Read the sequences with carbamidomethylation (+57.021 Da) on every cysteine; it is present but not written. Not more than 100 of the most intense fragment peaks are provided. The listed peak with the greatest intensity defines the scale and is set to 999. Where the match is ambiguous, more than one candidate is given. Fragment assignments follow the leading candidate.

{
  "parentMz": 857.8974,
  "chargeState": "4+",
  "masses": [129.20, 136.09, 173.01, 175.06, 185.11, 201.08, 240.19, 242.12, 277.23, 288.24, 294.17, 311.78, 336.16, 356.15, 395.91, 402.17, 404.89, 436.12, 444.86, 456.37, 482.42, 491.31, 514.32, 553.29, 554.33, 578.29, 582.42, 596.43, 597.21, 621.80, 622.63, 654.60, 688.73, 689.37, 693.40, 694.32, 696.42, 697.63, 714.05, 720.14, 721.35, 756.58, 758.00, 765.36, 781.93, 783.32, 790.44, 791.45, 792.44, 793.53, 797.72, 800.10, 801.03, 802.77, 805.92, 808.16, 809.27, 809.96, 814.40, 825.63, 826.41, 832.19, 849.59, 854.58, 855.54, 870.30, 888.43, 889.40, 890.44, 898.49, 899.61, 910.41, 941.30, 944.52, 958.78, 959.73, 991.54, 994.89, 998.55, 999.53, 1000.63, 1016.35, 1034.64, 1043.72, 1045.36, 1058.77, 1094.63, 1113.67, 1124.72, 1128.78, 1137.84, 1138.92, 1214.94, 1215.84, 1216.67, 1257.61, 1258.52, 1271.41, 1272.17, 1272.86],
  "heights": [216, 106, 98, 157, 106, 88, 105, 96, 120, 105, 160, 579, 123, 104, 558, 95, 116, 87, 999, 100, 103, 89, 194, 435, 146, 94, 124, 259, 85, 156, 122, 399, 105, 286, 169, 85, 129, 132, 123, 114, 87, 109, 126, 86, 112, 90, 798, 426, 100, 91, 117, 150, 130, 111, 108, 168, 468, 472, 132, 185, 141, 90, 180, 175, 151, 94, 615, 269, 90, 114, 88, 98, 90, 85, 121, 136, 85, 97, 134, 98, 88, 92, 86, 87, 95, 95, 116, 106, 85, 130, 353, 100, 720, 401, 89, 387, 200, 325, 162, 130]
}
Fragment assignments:
a1	129.20
imm(Y)	136.09
y1	175.06
b3++	242.12
y2-H2O	294.17
y8-H3PO4++	395.91
y8++	444.86
y4	456.37
y5	553.29
y5 M+1	554.33
b4	582.42
b10++ or y12++	621.80
y7-H3PO4	693.40
y7-H3PO4 M+1	694.32
b5	696.42
y6	720.14
y8-H3PO4	790.44
y8	888.43
y8 M+1	889.40
b7	898.49
b15++	958.78
y19++	1043.72
b9	1113.67
b19++	1137.84
b21++	1214.94
b22++	1271.41
ID: RYYVNTTTNETTWERPSSSPGIPAS[Phospho]PGSHR
Conf.: confident
Next best: none
Elemental formula: C144H219N44O52P | Error: +0.7 ppm | Taxon: Homo sapiens

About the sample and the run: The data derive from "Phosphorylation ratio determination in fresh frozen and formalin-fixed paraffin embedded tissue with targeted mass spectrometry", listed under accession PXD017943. This one is from Homo sapiens. Which instrument? Orbitrap Fusion Lumos. Fragment m/z values are accurate only to about 0.5.